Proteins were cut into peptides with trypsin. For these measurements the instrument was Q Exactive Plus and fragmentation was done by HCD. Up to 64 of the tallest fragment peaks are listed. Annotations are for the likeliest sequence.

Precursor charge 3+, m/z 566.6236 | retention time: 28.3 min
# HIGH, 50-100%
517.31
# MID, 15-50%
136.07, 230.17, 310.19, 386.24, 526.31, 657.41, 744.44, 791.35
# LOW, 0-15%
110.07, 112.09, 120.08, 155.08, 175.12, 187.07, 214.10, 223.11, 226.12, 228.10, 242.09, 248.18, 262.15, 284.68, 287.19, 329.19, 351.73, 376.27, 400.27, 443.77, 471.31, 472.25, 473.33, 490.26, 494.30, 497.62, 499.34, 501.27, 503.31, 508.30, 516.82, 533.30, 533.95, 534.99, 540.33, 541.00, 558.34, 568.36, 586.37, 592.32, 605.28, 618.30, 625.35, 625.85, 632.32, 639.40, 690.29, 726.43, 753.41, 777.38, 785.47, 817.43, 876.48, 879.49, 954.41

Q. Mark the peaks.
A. y1 175.12, y2 262.15, y4 490.26, y5 605.28, y7 791.35, y8 954.41, b1 287.19, b2 400.27, b3 499.34, b4 586.37, b5 657.41, b6 744.44, y4-H2O 472.25, b4-H2O 568.36, b5-H2O 639.40, b6-H2O 726.43, R-NH3 immonium 112.09, Y immonium 136.07, intact tag 230.17

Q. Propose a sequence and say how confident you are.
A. [+229.1629]-GLVSASYGEDEVSR
Probability: 0.99